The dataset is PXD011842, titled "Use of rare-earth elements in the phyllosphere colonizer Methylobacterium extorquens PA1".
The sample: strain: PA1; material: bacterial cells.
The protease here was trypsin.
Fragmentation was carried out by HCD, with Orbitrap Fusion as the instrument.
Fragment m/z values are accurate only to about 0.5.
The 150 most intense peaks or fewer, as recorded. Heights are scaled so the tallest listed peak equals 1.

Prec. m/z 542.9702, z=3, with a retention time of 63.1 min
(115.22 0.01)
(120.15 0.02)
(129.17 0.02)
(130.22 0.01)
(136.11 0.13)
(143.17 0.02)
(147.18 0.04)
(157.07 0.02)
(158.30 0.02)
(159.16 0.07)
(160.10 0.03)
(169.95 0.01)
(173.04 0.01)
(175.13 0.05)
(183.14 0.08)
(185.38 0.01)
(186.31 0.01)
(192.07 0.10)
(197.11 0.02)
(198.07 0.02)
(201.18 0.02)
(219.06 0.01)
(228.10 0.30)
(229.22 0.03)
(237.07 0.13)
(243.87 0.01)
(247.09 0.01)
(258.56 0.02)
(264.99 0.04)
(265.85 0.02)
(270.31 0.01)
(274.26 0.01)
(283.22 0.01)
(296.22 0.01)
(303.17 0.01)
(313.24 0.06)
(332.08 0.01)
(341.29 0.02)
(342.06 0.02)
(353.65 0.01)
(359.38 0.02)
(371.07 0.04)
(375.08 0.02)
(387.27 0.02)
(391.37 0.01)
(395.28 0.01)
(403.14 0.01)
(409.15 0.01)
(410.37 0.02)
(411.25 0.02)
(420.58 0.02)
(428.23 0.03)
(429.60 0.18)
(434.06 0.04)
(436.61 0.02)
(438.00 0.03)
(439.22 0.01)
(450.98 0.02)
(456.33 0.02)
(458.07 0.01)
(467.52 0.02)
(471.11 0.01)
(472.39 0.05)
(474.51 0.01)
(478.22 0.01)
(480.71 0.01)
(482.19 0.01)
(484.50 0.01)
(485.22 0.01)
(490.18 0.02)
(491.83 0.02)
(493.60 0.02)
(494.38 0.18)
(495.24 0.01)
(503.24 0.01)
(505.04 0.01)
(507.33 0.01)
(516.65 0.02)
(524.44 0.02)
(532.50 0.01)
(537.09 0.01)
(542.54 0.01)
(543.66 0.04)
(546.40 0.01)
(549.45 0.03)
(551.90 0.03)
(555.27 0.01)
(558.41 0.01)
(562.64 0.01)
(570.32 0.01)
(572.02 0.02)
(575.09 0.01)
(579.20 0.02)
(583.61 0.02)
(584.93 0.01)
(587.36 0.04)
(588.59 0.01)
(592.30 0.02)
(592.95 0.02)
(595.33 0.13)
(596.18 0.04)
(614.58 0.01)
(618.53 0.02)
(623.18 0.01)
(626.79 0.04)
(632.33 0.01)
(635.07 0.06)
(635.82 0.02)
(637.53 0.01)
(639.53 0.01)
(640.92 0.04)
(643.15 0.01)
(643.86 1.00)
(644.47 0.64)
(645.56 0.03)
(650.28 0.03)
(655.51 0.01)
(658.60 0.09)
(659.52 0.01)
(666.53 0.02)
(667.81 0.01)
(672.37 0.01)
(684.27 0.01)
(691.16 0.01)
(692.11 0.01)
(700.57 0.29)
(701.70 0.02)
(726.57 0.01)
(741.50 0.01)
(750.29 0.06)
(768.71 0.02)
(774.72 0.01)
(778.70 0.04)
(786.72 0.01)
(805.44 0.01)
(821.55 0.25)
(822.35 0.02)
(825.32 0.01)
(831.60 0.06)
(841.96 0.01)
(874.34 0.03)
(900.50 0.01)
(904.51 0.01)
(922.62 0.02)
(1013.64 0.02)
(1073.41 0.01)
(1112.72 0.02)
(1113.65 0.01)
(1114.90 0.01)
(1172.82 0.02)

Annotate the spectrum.
175.13  y1
587.36  y5
831.60  y7
494.38  y8^2+
551.90  y9^2+
595.33  y10^2+
643.86  y11^2+
429.60  y11^3+
700.57  y12^2+
129.17  b2
228.10  b3
341.29  b4
120.15  immonium F

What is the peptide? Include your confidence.
AGVLPSDRPFAELVR (firm, 99%)

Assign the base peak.
The peak at m/z 643.86 is y11^2+: the last 11 residues (PSDRPFAELVR), charge 2+.

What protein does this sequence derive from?
GTPase Der (engA, A0A1S1P018), residues 95 to 109.

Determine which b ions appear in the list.
b2, b3 and b4.